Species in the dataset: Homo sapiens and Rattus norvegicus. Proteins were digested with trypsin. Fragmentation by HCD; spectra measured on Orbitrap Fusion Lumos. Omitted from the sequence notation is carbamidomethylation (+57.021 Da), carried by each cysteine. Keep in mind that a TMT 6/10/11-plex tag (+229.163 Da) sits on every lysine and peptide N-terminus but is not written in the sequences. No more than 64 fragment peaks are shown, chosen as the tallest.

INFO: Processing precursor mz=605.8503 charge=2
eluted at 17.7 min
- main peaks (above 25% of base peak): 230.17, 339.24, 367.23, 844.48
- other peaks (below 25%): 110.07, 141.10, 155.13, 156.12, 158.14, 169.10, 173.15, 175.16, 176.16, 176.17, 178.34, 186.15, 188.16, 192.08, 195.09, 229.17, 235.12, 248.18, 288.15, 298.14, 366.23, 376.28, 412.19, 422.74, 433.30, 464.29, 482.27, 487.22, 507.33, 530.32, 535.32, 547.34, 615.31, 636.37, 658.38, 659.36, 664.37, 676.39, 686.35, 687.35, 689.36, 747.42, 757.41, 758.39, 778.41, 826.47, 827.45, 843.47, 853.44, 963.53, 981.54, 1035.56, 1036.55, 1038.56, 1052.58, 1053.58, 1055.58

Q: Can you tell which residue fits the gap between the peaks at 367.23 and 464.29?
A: Delta = 97.06; match: proline (P) (residue mass 97.05).

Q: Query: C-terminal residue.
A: Lysine, K.

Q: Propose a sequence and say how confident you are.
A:
1. HPAENGK (99%)

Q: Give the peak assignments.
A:
- H immonium, 110.07
- PA-CO internal, 141.10
- PA internal, 169.10
- cleaved tag, 230.17
- PAE internal, 298.14
- a_1, 339.24
- b_1, 367.23
- y_1, 376.28
- PAEN internal, 412.19
- y_6²⁺, 422.74
- y_2, 433.30
- b_2, 464.29
- a_3, 507.33
- y_3-NH3, 530.32
- b_3, 535.32
- y_3, 547.34
- a_4, 636.37
- y_4-H2O, 658.38
- y_4-NH3, 659.36
- b_4, 664.37
- y_4, 676.39
- y_5, 747.42
- b_5, 778.41
- y_6-H2O, 826.47
- y_6-NH3, 827.45
- y_6, 844.48

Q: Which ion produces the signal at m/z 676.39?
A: You are looking at y_4 at m/z 676.39, which corresponds to the last 4 residues (ENGK), charge 1+.

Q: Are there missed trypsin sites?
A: None.

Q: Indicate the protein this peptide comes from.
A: Beta-2-microglobulin (B2M, P61769, Homo sapiens), residues 33 to 39.